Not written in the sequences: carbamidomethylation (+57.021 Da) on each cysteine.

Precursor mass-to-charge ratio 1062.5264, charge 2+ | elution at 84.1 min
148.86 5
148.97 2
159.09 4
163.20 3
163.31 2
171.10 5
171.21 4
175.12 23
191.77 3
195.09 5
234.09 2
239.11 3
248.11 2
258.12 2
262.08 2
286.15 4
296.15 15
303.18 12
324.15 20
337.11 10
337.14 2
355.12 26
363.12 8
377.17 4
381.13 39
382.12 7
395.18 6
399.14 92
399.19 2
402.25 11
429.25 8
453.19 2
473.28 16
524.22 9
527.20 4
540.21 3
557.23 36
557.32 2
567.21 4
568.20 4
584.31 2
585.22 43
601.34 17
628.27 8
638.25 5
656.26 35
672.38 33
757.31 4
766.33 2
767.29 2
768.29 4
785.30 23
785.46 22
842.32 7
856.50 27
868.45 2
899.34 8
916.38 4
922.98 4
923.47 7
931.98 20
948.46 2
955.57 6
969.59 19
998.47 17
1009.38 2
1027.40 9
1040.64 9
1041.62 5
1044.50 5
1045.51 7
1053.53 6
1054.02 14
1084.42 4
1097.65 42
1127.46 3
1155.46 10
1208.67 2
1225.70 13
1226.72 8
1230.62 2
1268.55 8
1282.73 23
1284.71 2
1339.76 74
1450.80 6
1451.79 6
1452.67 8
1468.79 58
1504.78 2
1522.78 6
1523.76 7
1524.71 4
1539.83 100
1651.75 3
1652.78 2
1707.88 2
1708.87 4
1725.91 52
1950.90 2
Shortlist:
  CTHWAEGGQGALALAQAVQR: high
Formula: C90H142N30O28S
Monoisotopic mass: 2123.0331 Da
Mass error: +2.4 ppm
Bond coverage: 18 of 19
Source protein: C-1-tetrahydrofolate synthase, cytoplasmic (Mthfd1, Q922D8)
Protein's organism: Mus musculus
Residues whose order the peaks leave open: C1-T2
Peak assignments:
* 159.09 = imm. W
* 175.12 = y1
* 234.09 = a2
* 239.11 = int TH
* 258.12 = int WA
* 262.08 = b2
* 286.15 = y2-17
* 296.15 = int HW-28
* 303.18 = y2
* 324.15 = int HW
* 381.13 = b3-18
* 395.18 = int HWA
* 399.14 = b3
* 402.25 = y3
* 473.28 = y4
* 524.22 = int HWAE
* 557.23 = a4
* 567.21 = b4-18
* 584.31 = y5-17
* 585.22 = b4
* 601.34 = y5
* 628.27 = a5
* 638.25 = b5-18
* 656.26 = b5
* 672.38 = y6
* 757.31 = a6
* 767.29 = b6-18
* 785.30 = b6
* 785.46 = y7
* 842.32 = b7
* 856.50 = y8
* 899.34 = b8
* 922.98 = y18-18(2+)
* 923.47 = y18-17(2+)
* 931.98 = y18(2+)
* 969.59 = y9
* 1027.40 = b9
* 1053.53 = p-18(2+)
* 1054.02 = p-17(2+)
* 1084.42 = b10
* 1097.65 = y11
* 1155.46 = b11
* 1208.67 = y12-17
* 1225.70 = y12
* 1268.55 = b12
* 1282.73 = y13
* 1339.76 = y14
* 1452.67 = b14
* 1468.79 = y15
* 1539.83 = y16
* 1651.75 = b16
* 1707.88 = y17-18
* 1708.87 = y17-17
* 1725.91 = y17

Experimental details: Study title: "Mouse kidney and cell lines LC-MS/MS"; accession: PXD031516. The biological source of the sample is Mus musculus. The sample: genotype: wild type. Proteolytic enzyme: trypsin. Fragmentation: HCD.